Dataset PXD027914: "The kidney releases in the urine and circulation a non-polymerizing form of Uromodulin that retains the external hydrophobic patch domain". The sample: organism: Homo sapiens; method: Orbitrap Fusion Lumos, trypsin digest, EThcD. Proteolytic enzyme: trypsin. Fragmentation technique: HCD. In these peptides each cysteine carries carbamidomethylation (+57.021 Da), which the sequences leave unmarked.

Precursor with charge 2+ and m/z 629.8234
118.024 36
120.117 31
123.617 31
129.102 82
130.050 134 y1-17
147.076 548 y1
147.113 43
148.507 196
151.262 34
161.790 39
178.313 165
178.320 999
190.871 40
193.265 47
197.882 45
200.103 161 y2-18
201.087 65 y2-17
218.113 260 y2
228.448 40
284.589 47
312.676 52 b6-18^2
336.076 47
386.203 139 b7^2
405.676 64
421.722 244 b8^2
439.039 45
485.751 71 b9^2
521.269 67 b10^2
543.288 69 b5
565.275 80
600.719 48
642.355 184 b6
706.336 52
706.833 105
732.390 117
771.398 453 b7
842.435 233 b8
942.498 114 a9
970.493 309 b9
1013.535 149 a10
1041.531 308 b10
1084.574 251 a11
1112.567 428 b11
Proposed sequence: RVEASVEAQAAQ (prob. 0.99)
Mods: none; Calculated mass: 1257.6313 Da; Explained intensity: 64%; Bonds covered: 7 of 11; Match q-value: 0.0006; Precursor neutral mass: 1257.632 Da; Residues the ladder does not order: R1-S5